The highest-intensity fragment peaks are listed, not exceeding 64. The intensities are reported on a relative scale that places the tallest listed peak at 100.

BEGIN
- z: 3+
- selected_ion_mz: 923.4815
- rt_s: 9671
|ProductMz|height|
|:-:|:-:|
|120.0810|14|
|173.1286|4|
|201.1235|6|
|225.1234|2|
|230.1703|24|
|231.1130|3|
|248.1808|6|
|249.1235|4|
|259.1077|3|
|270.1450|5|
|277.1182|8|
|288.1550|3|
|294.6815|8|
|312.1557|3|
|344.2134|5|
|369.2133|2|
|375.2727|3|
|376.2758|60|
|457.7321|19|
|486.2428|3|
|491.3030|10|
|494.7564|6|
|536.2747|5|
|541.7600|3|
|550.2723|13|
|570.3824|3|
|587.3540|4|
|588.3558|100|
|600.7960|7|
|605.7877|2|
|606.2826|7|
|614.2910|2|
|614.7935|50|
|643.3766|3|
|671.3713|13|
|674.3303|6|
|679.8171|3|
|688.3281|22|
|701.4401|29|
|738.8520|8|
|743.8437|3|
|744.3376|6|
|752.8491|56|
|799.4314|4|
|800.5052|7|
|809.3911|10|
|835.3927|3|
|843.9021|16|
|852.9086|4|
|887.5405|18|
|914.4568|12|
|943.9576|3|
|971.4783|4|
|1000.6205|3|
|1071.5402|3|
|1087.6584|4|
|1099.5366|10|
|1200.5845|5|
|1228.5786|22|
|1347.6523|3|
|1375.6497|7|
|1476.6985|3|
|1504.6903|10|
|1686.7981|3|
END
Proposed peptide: (+229.16)-NM(+15.99)PFQDGQEFELSISVLPDK(+229.16) (0.90)
Modified residues: a TMT 6/10/11-plex tag on the N-terminus, oxidation on M2 and a TMT 6/10/11-plex tag on K20
Calculated mass: 2767.4144 Da
Explained intensity: 53%
Order not shown by the fragments: M2-L12
Fragment ions:
* 588.3558 = y3
* 376.2758 = y1
* 701.4401 = y4
* 230.1703 = cleaved tag
* 1228.5786 = b9-CH4SO
* 887.5405 = y6
* 120.0810 = imm F
* 671.3713 = b4-CH4SO
* 914.4568 = b6-CH4SO
* 1099.5366 = b8-CH4SO
* 1504.6903 = b11-CH4SO
* 491.3030 = y2
* 294.6815 = y3(2+)
* 800.5052 = y5
* 1375.6497 = b10-CH4SO
* 344.2134 = b1
* 270.1450 = int SIS-H2O
* 971.4783 = b7-CH4SO
* 799.4314 = b5-CH4SO
* 1087.6584 = y8
* 1000.6205 = y7
* 288.1550 = int SIS

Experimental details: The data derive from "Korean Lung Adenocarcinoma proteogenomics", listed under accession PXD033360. The material is from Homo sapiens. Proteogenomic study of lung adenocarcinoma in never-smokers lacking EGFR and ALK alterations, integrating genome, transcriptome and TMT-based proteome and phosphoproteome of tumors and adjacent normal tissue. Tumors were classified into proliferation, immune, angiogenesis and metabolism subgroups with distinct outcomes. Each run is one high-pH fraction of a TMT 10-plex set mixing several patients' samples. The sample: material: lung tissue; clinical group: never-smoker lung adenocarcinoma without EGFR or ALK alteration; extract: tryptic peptides, high-pH reversed-phase fraction, global proteome; fraction: 16. Peptides were produced with trypsin as the protease. The peptide ions were fragmented by HCD; the mass spectrometer was Q Exactive.